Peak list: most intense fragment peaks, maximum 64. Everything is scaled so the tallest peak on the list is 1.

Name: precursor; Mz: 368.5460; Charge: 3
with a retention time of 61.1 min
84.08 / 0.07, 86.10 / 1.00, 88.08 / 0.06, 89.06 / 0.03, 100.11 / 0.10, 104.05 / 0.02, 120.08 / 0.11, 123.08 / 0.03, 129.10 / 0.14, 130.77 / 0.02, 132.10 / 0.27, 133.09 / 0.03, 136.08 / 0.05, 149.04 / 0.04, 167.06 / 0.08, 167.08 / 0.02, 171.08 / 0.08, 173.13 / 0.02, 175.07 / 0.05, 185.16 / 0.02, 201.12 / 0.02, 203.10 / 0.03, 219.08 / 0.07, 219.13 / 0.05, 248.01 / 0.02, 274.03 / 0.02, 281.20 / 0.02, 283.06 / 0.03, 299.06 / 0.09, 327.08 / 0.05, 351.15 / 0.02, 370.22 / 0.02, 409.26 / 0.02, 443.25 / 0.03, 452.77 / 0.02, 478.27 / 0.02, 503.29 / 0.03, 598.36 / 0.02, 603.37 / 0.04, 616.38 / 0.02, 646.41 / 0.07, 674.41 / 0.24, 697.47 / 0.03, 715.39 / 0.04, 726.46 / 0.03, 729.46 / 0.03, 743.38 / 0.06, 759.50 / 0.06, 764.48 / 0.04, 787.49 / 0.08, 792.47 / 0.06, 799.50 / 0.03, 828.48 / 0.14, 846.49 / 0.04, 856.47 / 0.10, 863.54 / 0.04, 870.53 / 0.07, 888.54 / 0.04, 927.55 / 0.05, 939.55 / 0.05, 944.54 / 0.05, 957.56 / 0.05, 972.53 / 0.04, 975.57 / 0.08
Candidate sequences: {"DMKLLRQSL": 0.99}
Molecular formula: C47H86N14O14S; Precursor error: -0.6 ppm; Backbone bonds with an ion: 5 of 8; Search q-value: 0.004; Taxon: Homo sapiens; Neutral mass: 1102.616 Da; Stretches of unproven order: D1-K3, R6-Q7
Assigned peaks:
84.08 / 0.07 "K-NH3 immonium", 86.10 / 1.00 "L/I immonium", 88.08 / 0.06 "unknown", 89.06 / 0.03 "unknown", 100.11 / 0.10 "unknown", 104.05 / 0.02 "M immonium", 120.08 / 0.11 "unknown", 123.08 / 0.03 "unknown", 129.10 / 0.14 "unknown", 130.77 / 0.02 "unknown", 132.10 / 0.27 "y1", 133.09 / 0.03 "unknown", 136.08 / 0.05 "unknown", 149.04 / 0.04 "unknown", 167.06 / 0.08 "unknown", 167.08 / 0.02 "unknown", 171.08 / 0.08 "unknown", 173.13 / 0.02 "unknown", 175.07 / 0.05 "unknown", 185.16 / 0.02 "unknown", 201.12 / 0.02 "y2-H2O", 203.10 / 0.03 "unknown", 219.08 / 0.07 "a2", 219.13 / 0.05 "y2", 248.01 / 0.02 "unknown", 274.03 / 0.02 "unknown", 281.20 / 0.02 "unknown", 283.06 / 0.03 "unknown", 299.06 / 0.09 "unknown", 327.08 / 0.05 "unknown", 351.15 / 0.02 "unknown", 370.22 / 0.02 "b6-H2O++", 409.26 / 0.02 "unknown", 443.25 / 0.03 "b7++", 452.77 / 0.02 "unknown", 478.27 / 0.02 "unknown", 503.29 / 0.03 "y4", 598.36 / 0.02 "unknown", 603.37 / 0.04 "unknown", 616.38 / 0.02 "y5", 646.41 / 0.07 "unknown", 674.41 / 0.24 "unknown", 697.47 / 0.03 "unknown", 715.39 / 0.04 "unknown", 726.46 / 0.03 "unknown", 729.46 / 0.03 "y6", 743.38 / 0.06 "unknown", 759.50 / 0.06 "unknown", 764.48 / 0.04 "unknown", 787.49 / 0.08 "unknown", 792.47 / 0.06 "unknown", 799.50 / 0.03 "unknown", 828.48 / 0.14 "unknown", 846.49 / 0.04 "unknown", 856.47 / 0.10 "unknown", 863.54 / 0.04 "unknown", 870.53 / 0.07 "unknown", 888.54 / 0.04 "unknown", 927.55 / 0.05 "unknown", 939.55 / 0.05 "unknown", 944.54 / 0.05 "a8", 957.56 / 0.05 "unknown", 972.53 / 0.04 "b8", 975.57 / 0.08 "unknown"

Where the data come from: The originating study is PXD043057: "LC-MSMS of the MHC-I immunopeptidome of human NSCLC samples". Sampled organism(s): Homo sapiens. Enzyme field: none; sample not digested. Acquisition instrument: orbitrap.